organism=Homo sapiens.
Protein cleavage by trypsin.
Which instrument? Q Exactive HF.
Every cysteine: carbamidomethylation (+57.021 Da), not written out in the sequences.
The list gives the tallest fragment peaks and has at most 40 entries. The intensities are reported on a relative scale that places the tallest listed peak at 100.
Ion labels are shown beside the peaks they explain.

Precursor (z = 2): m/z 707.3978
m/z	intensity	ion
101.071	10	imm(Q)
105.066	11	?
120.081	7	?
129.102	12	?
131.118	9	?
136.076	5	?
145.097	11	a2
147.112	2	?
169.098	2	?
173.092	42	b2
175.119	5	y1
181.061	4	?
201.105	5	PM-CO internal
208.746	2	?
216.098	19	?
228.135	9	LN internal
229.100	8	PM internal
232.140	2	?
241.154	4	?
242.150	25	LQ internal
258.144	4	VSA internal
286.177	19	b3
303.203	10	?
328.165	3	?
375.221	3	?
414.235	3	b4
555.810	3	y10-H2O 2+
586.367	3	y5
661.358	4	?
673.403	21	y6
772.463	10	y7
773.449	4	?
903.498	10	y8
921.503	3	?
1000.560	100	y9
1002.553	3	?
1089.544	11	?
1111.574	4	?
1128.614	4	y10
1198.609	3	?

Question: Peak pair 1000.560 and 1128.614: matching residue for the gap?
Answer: The gap amounts to 128.054; the matching residue is glutamine (Q) at residue mass 128.059.

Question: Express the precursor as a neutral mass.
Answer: 1412.781 Da, found by subtracting 1.00728 from the m/z and multiplying the difference by 2.

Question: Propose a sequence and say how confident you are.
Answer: TALQPMVSALNIR
Confidence in the match: high, 99%